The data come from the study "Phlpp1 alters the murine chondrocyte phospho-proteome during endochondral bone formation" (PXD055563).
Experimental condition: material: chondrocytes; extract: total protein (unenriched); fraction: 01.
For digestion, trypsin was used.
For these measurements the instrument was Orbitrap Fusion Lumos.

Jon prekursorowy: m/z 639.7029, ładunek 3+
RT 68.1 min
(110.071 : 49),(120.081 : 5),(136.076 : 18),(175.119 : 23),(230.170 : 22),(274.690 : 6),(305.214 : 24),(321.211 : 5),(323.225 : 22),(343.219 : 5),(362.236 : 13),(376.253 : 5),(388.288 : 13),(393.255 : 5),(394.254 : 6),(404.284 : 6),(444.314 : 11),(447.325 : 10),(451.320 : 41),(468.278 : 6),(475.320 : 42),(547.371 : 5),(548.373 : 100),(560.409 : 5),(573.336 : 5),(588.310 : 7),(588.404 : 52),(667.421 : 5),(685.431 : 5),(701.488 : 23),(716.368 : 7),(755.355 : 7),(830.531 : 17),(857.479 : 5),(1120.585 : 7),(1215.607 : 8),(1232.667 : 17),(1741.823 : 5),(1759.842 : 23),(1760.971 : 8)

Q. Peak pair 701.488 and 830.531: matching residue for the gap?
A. The gap amounts to 129.043; the matching residue is glutamate (E) at residue mass 129.043.

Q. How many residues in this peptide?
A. 12 amino acid residues.

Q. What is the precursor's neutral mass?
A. Evaluating 3 × (m/z − 1.00728) gives 1916.087 Da.

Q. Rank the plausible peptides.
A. (+304.21)-GIIIETEGDHPK(+304.21) 99%

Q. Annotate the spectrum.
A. y2 = 548.373; b3 = 588.404; H immonium = 110.071; b2 = 475.320; y1 = 451.320; cleaved tag = 305.214; b4 = 701.488; b5 = 830.531; b9 = 1232.667; b1 = 362.236; a2 = 447.325; y2 2+ = 274.690; y3 = 685.431; a3 = 560.409; y3 2+ = 343.219; y3-H2O = 667.421; y5 = 857.479

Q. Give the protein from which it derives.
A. Sodium/calcium exchanger 3 (Slc8a3, S4R2P9), residues 272 to 283.